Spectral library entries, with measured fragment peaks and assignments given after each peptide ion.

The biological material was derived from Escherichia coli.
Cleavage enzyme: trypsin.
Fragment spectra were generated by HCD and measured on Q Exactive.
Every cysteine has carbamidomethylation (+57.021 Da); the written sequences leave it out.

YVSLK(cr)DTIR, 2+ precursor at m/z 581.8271
> 136.076;100% imm. Y
> 900.515;88% y7
> 235.144;79% a2
> 152.107;50%
> 120.081;49%
> 732.335;49%
> 700.398;25% y5
> 175.119;23% y1
> 617.308;23%
> 185.129;22%
> 831.402;20%
> 978.474;17%
> 157.134;17%
> 219.149;16%
> 504.278;15% y4
> 263.139;15% b2
> 389.250;15% y3
> 173.128;12% internal-SL-CO
> 1049.517;11%
> 813.493;9%
> 332.197;8%
> 999.597;8%
> 110.072;7%
> 129.102;6%
> 147.113;6%
> 312.155;6% internal-K(cr)D
> 169.134;6%
> 350.171;5% b3
> 100.058;5%
> 332.160;5% b3-H2O
> 201.123;5% internal-SL
> 814.477;5%
> 287.175;4%
> 219.113;4%
> 102.055;3%
> 215.138;2% internal-TI
> 882.502;2% y7-H2O
> 350.702;2% y5++
> 119.049;2%
> 288.203;2% y2
> 416.207;2%
> 421.192;2%
> 120.073;2%
> 397.246;2% internal-SLK(cr)
> 310.213;2% internal-LK(cr)
> 365.218;2%
> 883.491;2% y7-NH3
> 1051.529;2%
> 247.143;2%
> 454.267;2%
> 213.087;2%
> 191.118;2%
> 136.084;2%
> 120.090;2%
> 100.169;2%
> 197.130;2% internal-TI-H2O
> 225.657;2%
> 158.093;2% y1-NH3
> 266.150;1%
> 744.442;1%
> 870.495;1%
> 478.303;1%
> 413.208;1%
> 379.235;1% internal-SLK(cr)-H2O
Match confidence: confident, 99%

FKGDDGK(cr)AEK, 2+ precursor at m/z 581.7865
> 129.102;100% y1-H2O
> 887.412;49%
> 152.107;18%
> 508.257;17% y9++
> 120.081;16% imm. F
> 600.336;8% y5
> 147.113;7% y1
> 347.193;7% y3
> 715.363;7% y6
> 276.174;7% b2
> 805.435;4%
> 230.114;4%
> 499.745;4% y9-NH3++
> 231.149;4%
> 130.086;4% y1-NH3
> 869.405;3%
> 830.389;3% y7
> 259.145;3% b2-NH3
> 258.144;3% y2-H2O
> 529.742;2%
> 369.177;2% internal-DGK(cr)
> 762.428;2%
> 1015.510;2% y9
> 175.120;2%
> 564.271;2%
> 119.082;2%
> 594.253;2%
> 1016.495;2%
> 240.134;2%
> 102.055;2% imm. E
> 110.072;2%
> 254.150;2% internal-GK(cr)
> 101.071;2%
> 612.264;1%
> 541.221;1%
> 523.213;1%
> 169.134;1%
> 448.220;1% b4
> 440.214;1% internal-DGK(cr)A
> 637.292;1%
> 933.500;1%
> 325.187;1% internal-GK(cr)A
> 836.486;1%
> 548.296;1%
> 499.251;1% y9-H2O++
> 277.174;1%
Match confidence: probable, 90%

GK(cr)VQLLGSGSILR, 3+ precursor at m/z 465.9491
> 689.394;100% y7
> 152.107;98%
> 254.150;38% b2
> 545.340;31% y5
> 133.086;28%
> 594.362;25% b5
> 353.218;23% b3
> 175.119;21% y1
> 120.081;18%
> 671.383;17% y7-H2O
> 632.374;17% y6
> 481.277;16% b4
> 228.134;14% internal-VQ
> 488.320;13% y4
> 110.072;13%
> 367.235;12%
> 802.475;11% y8
> 288.202;10% y2
> 478.268;9%
> 401.287;9% y3
> 672.376;9%
> 275.139;8%
> 136.076;8%
> 177.112;7% b3++
> 525.307;7%
> 145.061;7% internal-GS
> 336.196;7% b3-NH3
> 341.219;7% internal-VQL
> 271.177;6% y2-NH3
> 197.128;6%
> 169.134;6%
> 129.102;6%
> 117.066;6% internal-GS-CO
> 101.071;6% imm. Q
> 784.468;5% y8-H2O
> 362.025;5%
> 633.370;5%
> 200.139;5% internal-VQ-CO
> 495.293;5%
> 415.684;5%
> 553.371;5%
> 549.340;5%
> 370.245;5%
> 145.097;5%
> 247.107;5%
> 566.362;5% a5
> 140.143;5%
> 130.086;4%
> 322.212;4%
> 132.102;4%
> 237.123;4% b2-NH3
> 576.348;4% b5-H2O
> 241.140;4% b4++
> 830.359;4%
> 147.113;4%
> 227.145;4%
> 155.070;4%
> 325.224;4% a3
> 215.138;4%
> 693.303;4%
> 111.044;4%
> 225.123;4%
> 361.026;4%
> 199.180;4%
Match confidence: confident, 99%